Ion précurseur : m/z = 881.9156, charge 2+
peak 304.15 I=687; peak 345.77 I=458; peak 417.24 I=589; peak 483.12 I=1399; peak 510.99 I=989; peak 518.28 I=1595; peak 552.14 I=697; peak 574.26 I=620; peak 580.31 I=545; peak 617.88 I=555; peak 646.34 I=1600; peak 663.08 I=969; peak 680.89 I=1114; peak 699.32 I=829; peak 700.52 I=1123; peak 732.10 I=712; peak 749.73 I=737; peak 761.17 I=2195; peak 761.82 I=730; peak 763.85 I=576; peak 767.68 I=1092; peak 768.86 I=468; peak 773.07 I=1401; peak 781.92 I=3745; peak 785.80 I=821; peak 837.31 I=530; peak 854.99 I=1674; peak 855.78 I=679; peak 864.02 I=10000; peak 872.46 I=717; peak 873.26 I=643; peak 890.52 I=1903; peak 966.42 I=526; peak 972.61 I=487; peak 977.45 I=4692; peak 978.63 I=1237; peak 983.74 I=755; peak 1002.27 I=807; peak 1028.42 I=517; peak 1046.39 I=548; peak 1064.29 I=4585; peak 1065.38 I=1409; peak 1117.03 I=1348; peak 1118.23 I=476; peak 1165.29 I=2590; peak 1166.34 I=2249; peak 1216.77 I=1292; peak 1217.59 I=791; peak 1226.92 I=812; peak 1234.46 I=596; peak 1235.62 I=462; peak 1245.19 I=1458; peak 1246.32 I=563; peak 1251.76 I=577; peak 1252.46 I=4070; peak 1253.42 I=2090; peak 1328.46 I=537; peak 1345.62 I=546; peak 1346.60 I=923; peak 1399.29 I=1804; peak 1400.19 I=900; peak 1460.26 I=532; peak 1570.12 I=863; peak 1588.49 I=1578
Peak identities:
y2	304.15
y3	417.24
a4	483.12
b4	510.99
y4	518.28
y10-18^2	574.26
y5	646.34
b6	699.32
y12^2	700.52
y6	761.17
y13^2	781.92
y8	977.45
y8 isotope	978.63
b9	1002.27
y9-18	1046.39
y9	1064.29
y9 isotope	1065.38
y10	1165.29
y10 isotope	1166.34
y11-18	1234.46
y11-18 isotope	1235.62
b11	1245.19
b11 isotope	1246.32
y11	1252.46
y11 isotope	1253.42
b12-18	1328.46
b12	1346.60
y12	1399.29
y12 isotope	1400.19
b14	1588.49
Best hit: LSYFSTSSEDQTLER
P(correct): 0.99
Calculated mass: 1761.8057 Da | Explained intensity: 57% | Bonds covered: 12 of 14 | Protein match: Penicillin-binding protein 1A (C8U37_10786, A0A2T5ILL5) | Residues: 170-184 | Neutral mass: 1761.817 Da | Stretches of unproven order: L1-S2, S8-E9

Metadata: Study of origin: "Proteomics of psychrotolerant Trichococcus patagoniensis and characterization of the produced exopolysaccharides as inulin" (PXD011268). The sample analysed here came from Trichococcus patagoniensis. Recorded for this sample: strain: DSM 18806T; material: cells; treatment: growth at 0 °C; extract: French press lysate, in-gel tryptic digest; fraction: gel slice a. Proteolysis was carried out with trypsin. Peptides were fragmented with CID and the spectra were recorded on LTQ Orbitrap. Expect fragment mass errors of up to 0.5 m/z.